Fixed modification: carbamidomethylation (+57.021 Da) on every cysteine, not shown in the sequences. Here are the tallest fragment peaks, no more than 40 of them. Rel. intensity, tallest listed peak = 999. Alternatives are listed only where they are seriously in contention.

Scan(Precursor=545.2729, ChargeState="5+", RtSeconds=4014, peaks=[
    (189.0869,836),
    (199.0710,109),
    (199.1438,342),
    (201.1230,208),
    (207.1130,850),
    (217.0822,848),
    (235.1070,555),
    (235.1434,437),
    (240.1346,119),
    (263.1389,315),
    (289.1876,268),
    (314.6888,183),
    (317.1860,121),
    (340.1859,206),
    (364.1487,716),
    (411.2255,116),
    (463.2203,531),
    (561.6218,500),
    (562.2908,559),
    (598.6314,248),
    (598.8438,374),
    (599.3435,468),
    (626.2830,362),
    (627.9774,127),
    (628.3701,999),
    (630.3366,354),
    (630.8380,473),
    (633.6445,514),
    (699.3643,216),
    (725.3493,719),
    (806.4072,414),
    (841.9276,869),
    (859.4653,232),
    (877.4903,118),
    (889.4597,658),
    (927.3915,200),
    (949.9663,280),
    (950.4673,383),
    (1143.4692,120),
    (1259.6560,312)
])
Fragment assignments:
289.1876 → y3
628.3701 → y6
314.6888 → y6++
1259.6560 → y11
630.3366 → y11++
806.4072 → y14++
841.9276 → y15++
561.6218 → y15+++
949.9663 → y17++
633.6445 → y17+++
199.1438 → b2
562.2908 → b5
725.3493 → b6
201.1230 → y2-NH3
189.0869 → int SE-CO
199.0710 → int SE-H2O
207.1130 → int YA-CO
217.0822 → int SE
235.1070 → int YA
235.1434 → int VY-CO
263.1389 → int VY
340.1859 → int PIE
364.1487 → int YAE
411.2255 → int PIEA
463.2203 → int VYAE
630.8380 → y11++ iso1
950.4673 → y17++ iso1
Peptide call: VVYAEYVSEATNHPNYEKPIEAAK 0.90
Chemical formula: C123H184N30O40
Monoisotopic mass: 2721.3286 Da
Matched intensity: 79%
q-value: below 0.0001
Source protein: Thiol peroxidase (tpx, P80864)
Protein positions: 140-163
Species: Bacillus subtilis
Measured neutral mass: 2721.328 Da
Stretches of unproven order: Y3-E5, S8-E9, T11-H13, P14-K18, P19-E21, A22-K24

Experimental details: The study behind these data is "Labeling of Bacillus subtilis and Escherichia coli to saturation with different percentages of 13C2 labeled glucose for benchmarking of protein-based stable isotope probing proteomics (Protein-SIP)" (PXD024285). Species listed for the study: Escherichia coli and Bacillus subtilis subsp. subtilis 6051-HGW. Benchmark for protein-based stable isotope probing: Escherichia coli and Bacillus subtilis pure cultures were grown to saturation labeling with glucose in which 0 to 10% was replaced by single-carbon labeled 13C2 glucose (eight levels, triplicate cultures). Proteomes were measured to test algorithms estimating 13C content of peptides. Cell pellets lysed in SDS/DTT buffer at 95 °C, FASP tryptic digestion; 400-800 ng peptides on C18 precolumn and 50 cm PepMap C18 column, 140 min gradient, Q Exactive Plus, MS1 resolution 70,000, data-dependent MS/MS. Proteins were proteolysed with trypsin. Acquired on Q Exactive Plus with HCD.